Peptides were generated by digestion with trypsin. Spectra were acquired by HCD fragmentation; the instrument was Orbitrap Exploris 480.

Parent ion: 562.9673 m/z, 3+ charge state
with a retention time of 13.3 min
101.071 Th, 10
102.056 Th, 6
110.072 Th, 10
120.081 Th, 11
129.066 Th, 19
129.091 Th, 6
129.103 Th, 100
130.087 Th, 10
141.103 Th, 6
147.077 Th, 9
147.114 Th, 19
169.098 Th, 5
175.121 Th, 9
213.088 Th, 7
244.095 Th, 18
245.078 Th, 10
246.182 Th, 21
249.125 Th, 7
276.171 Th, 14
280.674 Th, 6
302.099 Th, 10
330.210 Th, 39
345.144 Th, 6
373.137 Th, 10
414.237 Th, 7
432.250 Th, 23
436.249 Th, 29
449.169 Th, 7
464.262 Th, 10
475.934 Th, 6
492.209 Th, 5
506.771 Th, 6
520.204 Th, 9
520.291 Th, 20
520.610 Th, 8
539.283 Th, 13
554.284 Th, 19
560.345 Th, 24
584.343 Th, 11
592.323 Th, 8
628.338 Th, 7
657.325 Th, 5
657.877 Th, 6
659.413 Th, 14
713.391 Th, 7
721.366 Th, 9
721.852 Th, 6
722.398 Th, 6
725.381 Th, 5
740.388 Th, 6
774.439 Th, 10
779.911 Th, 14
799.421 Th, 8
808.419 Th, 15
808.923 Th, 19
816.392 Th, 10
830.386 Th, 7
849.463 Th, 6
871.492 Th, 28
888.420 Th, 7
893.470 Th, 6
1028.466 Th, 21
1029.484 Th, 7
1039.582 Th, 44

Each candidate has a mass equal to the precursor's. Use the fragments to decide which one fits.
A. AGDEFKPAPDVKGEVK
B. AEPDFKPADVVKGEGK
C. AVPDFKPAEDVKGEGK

A = AGDEFKPAPDVKGEVK. Matched b and y ions stand at 23 for A, 2 for B and 2 for C.

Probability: 0.99
Labelled peaks: 101.071 a2; 102.056 immonium E; 120.081 immonium F; 129.066 b2; 129.103 y1-H2O; 130.087 y1-NH3; 141.103 internal PA-CO; 147.114 y1; 169.098 internal PA; 213.088 internal PD; 244.095 b3; 245.078 internal DE; 246.182 y2; 276.171 internal FK; 280.674 y5 2+; 302.099 internal GDE; 330.210 y6 2+; 345.144 a4; 373.137 b4; 414.237 y4-H2O; 432.250 y4; 436.249 y8 2+; 449.169 internal GDEF; 492.209 a5; 520.204 b5; 520.291 y10 2+; 539.283 y15 3+; 560.345 y5; 584.343 y11 2+; 657.877 y12 2+; 659.413 y6; 713.391 y13-H2O 2+; 722.398 y13 2+; 774.439 y7; 779.911 y14 2+; 799.421 y15-H2O 2+; 808.419 y15 2+; 808.923 y15 2+ isotope; 816.392 b8; 871.492 y8; 1028.466 b10; 1039.582 y10